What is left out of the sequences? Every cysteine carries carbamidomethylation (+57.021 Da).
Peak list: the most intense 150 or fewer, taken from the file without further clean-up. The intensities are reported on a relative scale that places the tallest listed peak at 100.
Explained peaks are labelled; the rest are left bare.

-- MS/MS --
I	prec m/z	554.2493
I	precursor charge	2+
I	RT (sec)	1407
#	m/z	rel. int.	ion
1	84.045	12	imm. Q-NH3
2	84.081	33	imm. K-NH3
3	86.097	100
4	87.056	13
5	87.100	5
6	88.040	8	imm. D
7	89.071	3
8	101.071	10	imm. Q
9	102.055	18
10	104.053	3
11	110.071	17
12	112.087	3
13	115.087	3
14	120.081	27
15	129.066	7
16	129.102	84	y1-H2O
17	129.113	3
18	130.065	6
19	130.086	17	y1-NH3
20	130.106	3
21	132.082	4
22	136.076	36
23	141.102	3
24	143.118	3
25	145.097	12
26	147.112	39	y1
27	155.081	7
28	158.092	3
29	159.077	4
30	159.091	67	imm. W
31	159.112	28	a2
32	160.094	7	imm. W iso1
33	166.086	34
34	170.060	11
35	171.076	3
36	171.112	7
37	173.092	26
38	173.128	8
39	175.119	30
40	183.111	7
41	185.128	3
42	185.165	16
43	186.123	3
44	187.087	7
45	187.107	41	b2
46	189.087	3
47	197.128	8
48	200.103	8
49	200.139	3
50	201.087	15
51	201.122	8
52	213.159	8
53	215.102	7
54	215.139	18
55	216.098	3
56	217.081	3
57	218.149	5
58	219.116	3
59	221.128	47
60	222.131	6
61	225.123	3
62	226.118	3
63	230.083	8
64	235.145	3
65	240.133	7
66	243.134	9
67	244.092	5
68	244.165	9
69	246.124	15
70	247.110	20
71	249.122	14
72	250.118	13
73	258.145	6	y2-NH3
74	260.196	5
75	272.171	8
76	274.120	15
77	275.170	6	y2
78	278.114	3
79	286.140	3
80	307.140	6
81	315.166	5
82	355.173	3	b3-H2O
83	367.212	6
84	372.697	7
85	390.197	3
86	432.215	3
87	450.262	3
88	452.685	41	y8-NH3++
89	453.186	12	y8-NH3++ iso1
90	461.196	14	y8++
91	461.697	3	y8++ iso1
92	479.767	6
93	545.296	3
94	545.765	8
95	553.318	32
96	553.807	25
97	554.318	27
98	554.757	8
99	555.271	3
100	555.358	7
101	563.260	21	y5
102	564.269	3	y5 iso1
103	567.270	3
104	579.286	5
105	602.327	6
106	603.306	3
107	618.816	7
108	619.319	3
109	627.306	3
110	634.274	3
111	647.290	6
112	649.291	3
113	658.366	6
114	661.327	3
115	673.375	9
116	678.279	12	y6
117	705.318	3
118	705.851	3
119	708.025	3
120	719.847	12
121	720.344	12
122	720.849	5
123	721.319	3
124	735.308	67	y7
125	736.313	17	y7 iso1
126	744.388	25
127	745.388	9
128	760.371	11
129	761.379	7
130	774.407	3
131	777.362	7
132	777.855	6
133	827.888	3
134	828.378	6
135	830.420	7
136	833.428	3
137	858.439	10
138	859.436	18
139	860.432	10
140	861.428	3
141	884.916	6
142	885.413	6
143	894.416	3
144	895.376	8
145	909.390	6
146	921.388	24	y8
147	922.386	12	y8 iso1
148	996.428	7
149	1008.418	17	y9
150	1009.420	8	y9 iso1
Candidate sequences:
1. VSWGDGCAQK (prob. 0.99)
PTMs: only the fixed ones
Elemental formula: C46H70N14O16S
Calculated monoisotopic mass: 1106.4815 Da
Bond coverage: 7 of 9
Protein: Serine protease 1 (PRSS1, P07477)
Position in protein: 214-223
Species: Homo sapiens
Observed mass: 1106.484 Da

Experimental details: The proteins underwent trypsin digestion.